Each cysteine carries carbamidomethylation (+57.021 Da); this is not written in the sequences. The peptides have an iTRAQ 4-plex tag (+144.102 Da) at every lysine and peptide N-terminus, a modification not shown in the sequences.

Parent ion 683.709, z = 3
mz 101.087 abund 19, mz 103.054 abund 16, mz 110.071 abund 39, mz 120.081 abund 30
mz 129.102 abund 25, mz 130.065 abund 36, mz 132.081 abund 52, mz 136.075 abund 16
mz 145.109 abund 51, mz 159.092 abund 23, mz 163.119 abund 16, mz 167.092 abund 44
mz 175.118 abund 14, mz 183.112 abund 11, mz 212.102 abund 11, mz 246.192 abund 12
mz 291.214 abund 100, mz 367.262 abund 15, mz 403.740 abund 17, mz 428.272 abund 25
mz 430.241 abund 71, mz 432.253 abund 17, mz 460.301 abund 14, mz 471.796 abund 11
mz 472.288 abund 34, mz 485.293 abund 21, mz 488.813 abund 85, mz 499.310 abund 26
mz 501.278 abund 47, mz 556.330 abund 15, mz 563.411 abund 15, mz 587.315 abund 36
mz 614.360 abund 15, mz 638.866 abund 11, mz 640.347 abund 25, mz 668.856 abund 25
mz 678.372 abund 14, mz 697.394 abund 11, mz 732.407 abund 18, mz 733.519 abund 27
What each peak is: 291.214 (y(1)), 563.411 (y(2)), 733.519 (y(4)), 367.262 (y(4) 2+), 460.301 (y(5) 2+), 488.813 (y(6) 2+), 638.866 (y(9) 2+), 472.288 (b(3)), 587.315 (b(4)), 159.092 (Imm-W), 145.109 (cleaved tag)
Candidate: IVDDWANDGWGLKK 99%
Calculated mass: 2048.1056 Da; Intensity explained: 37%; Backbone bonds with an ion: 8 of 13; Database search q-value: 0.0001; Protein: Calnexin (CANX, P27824); Taxon: Homo sapiens; Residues the ladder does not order: I1-D3, A6-D8, G11-L12

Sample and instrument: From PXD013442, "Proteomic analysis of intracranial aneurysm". Organism(s): Homo sapiens. Pooled tissue disrupted in liquid nitrogen, lysed in 0.5% SDS/100 mM TEAB, BCA assay; serum pooled and depleted with MARS-14 column; iTRAQ labelling; LC-MS/MS on LTQ Orbitrap. The sample: material: brain vessel tissue; groups in itraq mix: control and three intracranial aneurysm subgroups (pooled). Digestion was done with trypsin. Spectra were recorded on LTQ Orbitrap using HCD fragmentation.